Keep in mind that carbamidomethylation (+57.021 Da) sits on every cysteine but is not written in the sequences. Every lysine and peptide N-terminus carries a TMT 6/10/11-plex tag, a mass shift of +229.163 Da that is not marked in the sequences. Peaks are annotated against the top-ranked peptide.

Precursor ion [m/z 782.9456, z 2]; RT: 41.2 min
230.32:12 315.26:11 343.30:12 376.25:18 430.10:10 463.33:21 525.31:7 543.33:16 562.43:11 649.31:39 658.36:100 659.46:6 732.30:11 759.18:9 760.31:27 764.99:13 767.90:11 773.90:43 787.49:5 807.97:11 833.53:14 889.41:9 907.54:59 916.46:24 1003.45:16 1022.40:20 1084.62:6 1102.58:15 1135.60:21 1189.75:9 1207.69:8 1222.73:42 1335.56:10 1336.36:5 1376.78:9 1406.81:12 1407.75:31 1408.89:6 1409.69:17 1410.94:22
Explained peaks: 376.25 y(1); 463.33 y(2); 562.43 y(3); 649.31 y(4); 907.54 y(6); 1022.40 y(7); 1135.60 y(8); 1222.73 y(9); 343.30 b(1); 543.33 b(3); 658.36 b(4); 787.49 b(5); 916.46 b(6); 1003.45 b(7); 1102.58 b(8); 1189.75 b(9); 889.41 y(6)-H2O; 525.31 b(3)-H2O; 1084.62 b(8)-H2O; 315.26 a(1); 773.90 parent-H2O 2+; 659.46 b(4) M+1
Sequence: LSLDEESVSK - high, 99%
Modifications: only the fixed ones
Formula: C62[13C]8H119N13[15N]2O24
Monoisotopic mass: 1563.8761 Da
Precursor mass error: +0.3 ppm
Share of listed intensity explained: 68%
Cleavages seen: 9 of 9
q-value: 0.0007
From protein: Trafficking protein, kinesin binding 2 (Trak2, Q6P9N8)
Protein positions: 386-395
Protein's organism: Mus musculus
Measured neutral mass: 1563.877 Da

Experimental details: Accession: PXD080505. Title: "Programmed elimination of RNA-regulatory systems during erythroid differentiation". Species in the dataset: Homo sapiens and Mus musculus. Digestion of the proteins employed trypsin. MS2 fragmentation method: CID. Fragment m/z values are accurate only to about 0.5.